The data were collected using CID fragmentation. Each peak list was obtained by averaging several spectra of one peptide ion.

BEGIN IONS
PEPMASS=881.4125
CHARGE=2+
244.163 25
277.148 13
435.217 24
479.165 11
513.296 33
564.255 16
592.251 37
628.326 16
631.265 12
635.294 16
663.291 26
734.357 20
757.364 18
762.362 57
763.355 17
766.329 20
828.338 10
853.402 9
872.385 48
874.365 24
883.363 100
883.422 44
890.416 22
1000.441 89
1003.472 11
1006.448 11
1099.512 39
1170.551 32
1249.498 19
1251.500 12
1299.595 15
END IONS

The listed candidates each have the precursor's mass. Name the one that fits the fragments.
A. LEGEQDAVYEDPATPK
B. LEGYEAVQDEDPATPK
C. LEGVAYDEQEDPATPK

B (LEGYEAVQDEDPATPK). b and y ions matched: 5 for A, 14 for B and 5 for C.

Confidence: high
Fragment assignments:
244.16 y2
479.17 int(EGYE)
513.30 y5
564.26 a5
592.25 b5
628.33 y6
635.29 a6
663.29 b6
734.36 a7
757.36 y7
762.36 b7
763.36 b7 isotope
872.39 y8
890.42 b8
1000.44 y9
1099.51 y10
1170.55 y11
1249.50 b11
1299.60 y12